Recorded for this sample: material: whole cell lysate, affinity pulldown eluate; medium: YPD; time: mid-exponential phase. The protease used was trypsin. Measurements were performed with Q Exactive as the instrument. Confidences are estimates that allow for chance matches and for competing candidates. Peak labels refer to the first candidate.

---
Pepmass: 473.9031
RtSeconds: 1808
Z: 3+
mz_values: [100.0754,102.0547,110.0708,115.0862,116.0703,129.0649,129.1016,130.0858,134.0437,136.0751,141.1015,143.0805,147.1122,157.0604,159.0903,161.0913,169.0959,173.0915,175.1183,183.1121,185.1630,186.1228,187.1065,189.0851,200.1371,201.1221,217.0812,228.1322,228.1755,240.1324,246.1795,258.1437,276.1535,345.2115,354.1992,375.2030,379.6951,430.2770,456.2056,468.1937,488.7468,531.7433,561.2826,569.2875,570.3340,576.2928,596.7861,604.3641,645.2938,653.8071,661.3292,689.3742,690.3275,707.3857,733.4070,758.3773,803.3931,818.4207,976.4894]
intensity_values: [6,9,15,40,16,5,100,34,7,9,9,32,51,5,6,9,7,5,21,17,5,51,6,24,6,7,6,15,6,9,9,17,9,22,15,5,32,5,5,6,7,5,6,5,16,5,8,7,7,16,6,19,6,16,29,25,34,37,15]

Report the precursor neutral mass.
1418.687 Da, i.e. (m/z − 1.00728) × 3.

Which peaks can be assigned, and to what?
129.1016 is y1-18, 147.1122 is y1, 818.4207 is y7, 130.0858 is y1-17, 258.1437 is y2-18, 653.8071 is y12^2+, 976.4894 is y9, 228.1322 is b2, 102.0547 is Imm-E, 276.1535 is y2, 596.7861 is y11^2+, 645.2938 is y12-17^2+, 488.7468 is y9^2+, 200.1371 is a2, 690.3275 is y6, 561.2826 is y5

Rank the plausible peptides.
1) LNSESAKEEGVEK, probability 99%

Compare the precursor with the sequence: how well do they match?
By calculation the m/z is 473.9036, which means an error of -1.0 ppm.

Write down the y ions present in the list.
y1, y2, y5, y6, y7, y9, y11 and y12.

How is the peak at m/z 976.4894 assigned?
Ion: y9. m/z: 976.4894. Corresponds to the last 9 residues (SAKEEGVEK), charge 1+.

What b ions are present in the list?
b2.